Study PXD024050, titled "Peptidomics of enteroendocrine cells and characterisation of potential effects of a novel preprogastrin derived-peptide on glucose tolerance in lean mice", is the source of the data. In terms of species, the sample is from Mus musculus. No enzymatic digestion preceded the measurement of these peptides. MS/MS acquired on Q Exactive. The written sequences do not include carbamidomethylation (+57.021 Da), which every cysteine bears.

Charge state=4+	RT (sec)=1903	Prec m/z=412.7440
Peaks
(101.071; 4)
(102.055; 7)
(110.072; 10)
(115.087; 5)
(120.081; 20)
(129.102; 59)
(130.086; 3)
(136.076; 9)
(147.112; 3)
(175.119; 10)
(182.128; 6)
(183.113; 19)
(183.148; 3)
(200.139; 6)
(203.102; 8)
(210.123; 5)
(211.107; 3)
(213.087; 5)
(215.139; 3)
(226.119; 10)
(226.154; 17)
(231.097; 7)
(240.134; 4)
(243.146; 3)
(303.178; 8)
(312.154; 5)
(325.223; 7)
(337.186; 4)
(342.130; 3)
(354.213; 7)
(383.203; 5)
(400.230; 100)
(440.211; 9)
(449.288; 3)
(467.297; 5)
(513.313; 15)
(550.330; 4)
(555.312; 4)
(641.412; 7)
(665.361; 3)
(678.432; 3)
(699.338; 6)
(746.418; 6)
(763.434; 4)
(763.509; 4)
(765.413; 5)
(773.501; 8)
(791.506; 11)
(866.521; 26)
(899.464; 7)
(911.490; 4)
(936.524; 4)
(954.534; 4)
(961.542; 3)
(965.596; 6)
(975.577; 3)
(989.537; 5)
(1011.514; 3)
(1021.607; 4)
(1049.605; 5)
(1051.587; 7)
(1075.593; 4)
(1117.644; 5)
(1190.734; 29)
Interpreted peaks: 400.230 y4, 1190.734 y11, 866.521 y8, 226.154 PK internal, 513.313 y5, 226.119 PQ internal, 175.119 y1, 440.211 b4-H2O, 203.102 TE-CO internal, 303.178 y3, 641.412 y6, 325.223 PKV internal, 231.097 TE internal, 354.213 PQK internal, 102.055 immonium E, 200.139 a2, 965.596 y9, 989.537 b9-H2O, 1117.644 b10-H2O, 312.154 b3-NH3, 210.123 b2-H2O, 765.413 b7-NH3, 213.087 TE-H2O internal, 383.203 y4-NH3, 467.297 PQKL internal, 101.071 a1, 665.361 b6-H2O, 678.432 PKVPQK internal, 211.107 b2-NH3
What it could be:
- QVTEPKVPQKLPAGR - 99%
Modifications: none
Formula: C73H126N22O21
Calculated mass: 1646.9468 Da
Mass error: +0.1 ppm
Cleavages seen: 8 of 14
Source protein: Ras association (RalGDS/AF-6) and pleckstrin homology domains 1 (Raph1, F2Z3U3)
Residues: 111-125
Residues the ladder does not order: Q1-E4, P5-K6, P8-Q9, A13-G14